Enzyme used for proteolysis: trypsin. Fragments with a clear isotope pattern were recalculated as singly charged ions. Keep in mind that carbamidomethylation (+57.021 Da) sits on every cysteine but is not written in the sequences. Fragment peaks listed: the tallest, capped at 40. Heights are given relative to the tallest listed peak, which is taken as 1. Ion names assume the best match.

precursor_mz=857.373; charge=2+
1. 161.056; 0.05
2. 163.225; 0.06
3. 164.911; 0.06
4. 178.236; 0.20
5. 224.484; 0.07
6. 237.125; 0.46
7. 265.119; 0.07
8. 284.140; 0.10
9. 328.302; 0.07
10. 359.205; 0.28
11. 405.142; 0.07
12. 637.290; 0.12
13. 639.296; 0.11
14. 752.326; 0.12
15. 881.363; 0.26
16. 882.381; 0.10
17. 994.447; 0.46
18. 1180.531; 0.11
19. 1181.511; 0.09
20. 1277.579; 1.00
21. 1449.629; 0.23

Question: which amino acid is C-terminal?
That is arginine (R).

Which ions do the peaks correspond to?
1277.58 y10 | 237.13 a2 | 994.45 y8 | 359.21 y3 | 881.36 y7 | 1449.63 y12 | 752.33 y6 | 637.29 y5 | 1180.53 y9 | 639.30 y10²⁺ | 284.14 int PW | 265.12 b2

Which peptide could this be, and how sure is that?
TYGDPWLEDYDSPR
Confidence: 99%
Not ruled out: -